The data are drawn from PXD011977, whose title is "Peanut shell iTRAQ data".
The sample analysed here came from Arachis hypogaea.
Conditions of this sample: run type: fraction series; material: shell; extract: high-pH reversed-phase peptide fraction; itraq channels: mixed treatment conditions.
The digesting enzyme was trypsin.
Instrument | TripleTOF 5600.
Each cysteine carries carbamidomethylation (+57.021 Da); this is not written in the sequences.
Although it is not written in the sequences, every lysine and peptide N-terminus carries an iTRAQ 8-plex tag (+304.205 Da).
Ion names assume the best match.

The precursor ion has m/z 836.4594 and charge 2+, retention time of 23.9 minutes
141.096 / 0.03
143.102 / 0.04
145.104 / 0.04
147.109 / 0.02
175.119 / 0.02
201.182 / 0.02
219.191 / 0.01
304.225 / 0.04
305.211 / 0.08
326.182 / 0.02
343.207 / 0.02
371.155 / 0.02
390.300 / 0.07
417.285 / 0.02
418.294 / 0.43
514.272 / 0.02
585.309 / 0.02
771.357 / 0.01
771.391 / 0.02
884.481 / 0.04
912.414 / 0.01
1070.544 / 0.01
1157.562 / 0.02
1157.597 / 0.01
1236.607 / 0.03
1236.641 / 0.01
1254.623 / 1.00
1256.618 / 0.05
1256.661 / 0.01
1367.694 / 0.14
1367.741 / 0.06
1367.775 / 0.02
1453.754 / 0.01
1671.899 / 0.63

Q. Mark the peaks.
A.
y1 175.119
tag ion 305.211
y3-NH3 326.182
y3 343.207
int PSGE 371.155
a1 390.300
b1 418.294
y5 514.272
y6 585.309
y7 771.391
y8 884.481
y10 1070.544
y11 1157.562
y12-H2O 1236.607
y12 1254.623
prec 1671.899

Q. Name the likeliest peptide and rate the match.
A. IPSGELWAGNPAR
Confidence: 99%
Other possibilities: none

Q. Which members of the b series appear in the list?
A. b1.

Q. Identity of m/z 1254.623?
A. m/z 1254.623, ion y12, the last 12 residues (PSGELWAGNPAR), charge 1+.